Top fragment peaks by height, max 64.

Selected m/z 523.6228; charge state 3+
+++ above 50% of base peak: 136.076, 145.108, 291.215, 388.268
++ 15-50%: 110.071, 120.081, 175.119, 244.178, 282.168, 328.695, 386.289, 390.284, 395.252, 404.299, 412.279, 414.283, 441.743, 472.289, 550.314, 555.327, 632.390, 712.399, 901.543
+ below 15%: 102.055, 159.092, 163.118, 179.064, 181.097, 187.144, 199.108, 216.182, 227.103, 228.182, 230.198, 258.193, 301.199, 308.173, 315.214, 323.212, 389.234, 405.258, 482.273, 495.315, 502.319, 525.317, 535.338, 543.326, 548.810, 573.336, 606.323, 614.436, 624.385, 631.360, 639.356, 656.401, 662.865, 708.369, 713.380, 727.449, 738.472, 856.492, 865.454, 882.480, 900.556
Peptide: [+144.1021]-VPTTLAEYC[+57.0215]VK[+144.1021]
Confidence: confident, 99%
PTMs: an iTRAQ 4-plex tag on the N-terminus, carbamidomethylation on C9 and an iTRAQ 4-plex tag on K11
Chemical formula: C65[13C]6H117N15[15N]2O20S
Calculated mass: 1567.8524 Da
Precursor mass error: -3.7 ppm
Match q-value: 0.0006
Measured neutral mass: 1567.847 Da
Residues whose order the peaks leave open: P2-T4, L5-A6
Ion assignments: 102.055 Imm-E, 136.076 Imm-Y, 145.108 tag ion, 216.182 a1, 244.178 b1, 291.215 y1, 390.284 y2, 414.283 a3, 525.317 b4-18, 543.326 b4, 550.314 y3, 713.380 y4, 727.449 b6, 856.492 b7

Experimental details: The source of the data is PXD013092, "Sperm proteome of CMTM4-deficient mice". Organism of origin: Mus musculus. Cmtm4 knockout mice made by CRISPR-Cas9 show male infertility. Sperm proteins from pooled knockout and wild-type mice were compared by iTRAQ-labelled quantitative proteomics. Experimental condition: material: sperm; itraq mix: Cmtm4 knockout and wild type. Protease for the digest: trypsin. For these measurements the instrument was Q Exactive.